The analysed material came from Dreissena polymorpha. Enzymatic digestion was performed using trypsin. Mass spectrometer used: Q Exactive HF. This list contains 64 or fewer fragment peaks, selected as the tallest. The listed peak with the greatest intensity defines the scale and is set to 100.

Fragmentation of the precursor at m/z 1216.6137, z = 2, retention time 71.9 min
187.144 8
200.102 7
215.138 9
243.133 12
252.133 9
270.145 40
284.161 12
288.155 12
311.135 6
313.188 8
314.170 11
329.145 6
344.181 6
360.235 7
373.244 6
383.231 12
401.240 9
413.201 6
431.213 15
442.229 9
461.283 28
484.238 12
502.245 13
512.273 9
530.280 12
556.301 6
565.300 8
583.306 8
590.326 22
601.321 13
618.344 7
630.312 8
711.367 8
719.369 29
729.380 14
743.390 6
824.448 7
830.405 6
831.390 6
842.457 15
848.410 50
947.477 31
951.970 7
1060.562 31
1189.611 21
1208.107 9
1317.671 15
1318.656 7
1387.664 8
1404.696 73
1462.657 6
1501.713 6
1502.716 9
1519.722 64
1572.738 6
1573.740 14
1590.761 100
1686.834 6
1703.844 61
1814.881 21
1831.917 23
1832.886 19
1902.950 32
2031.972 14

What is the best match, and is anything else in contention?
VSTLEAQLADSQELVEEETRGK (confidence 99%)

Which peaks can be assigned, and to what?
187.144 (internal TL-CO); 200.102 (internal AQ); 215.138 (internal TL); 243.133 (internal LE); 270.145 (b3-H2O); 288.155 (b3); 311.135 (internal EAQ-H2O); 313.188 (internal AQL); 314.170 (internal LEA); 329.145 (internal EAQ); 344.181 (internal TLE); 360.235 (y3); 373.244 (a4); 383.231 (b4-H2O); 401.240 (b4); 431.213 (internal STLE); 442.229 (internal LEAQ); 461.283 (y4); 512.273 (b5-H2O); 530.280 (b5); 583.306 (b6-H2O); 590.326 (y5); 601.321 (b6); 711.367 (b7-H2O); 719.369 (y6); 729.380 (b7); 824.448 (b8-H2O); 830.405 (y7-H2O); 831.390 (y7-NH3); 842.457 (b8); 848.410 (y7); 947.477 (y8); 951.970 (y17++); 1060.562 (y9); 1189.611 (y10); 1208.107 (parent-NH3++); 1317.671 (y11); 1387.664 (y12-NH3); 1404.696 (y12); 1501.713 (y13-H2O); 1502.716 (y13-NH3); 1519.722 (y13); 1572.738 (y14-H2O); 1573.740 (y14-NH3); 1590.761 (y14); 1686.834 (y15-NH3); 1703.844 (y15); 1814.881 (y16-NH3); 1831.917 (y16); 1902.950 (y17); 2031.972 (y18)

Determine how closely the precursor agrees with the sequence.
The expected m/z is 1216.6112, making the error +2.1 ppm.

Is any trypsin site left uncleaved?
Missed cleavages: 1; C-terminal to R20.

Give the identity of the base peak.
m/z 1590.761 is assigned as y14, that is, the last 14 residues (ADSQELVEEETRGK), charge 1+.

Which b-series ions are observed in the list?
b3, b4, b5, b6, b7 and b8.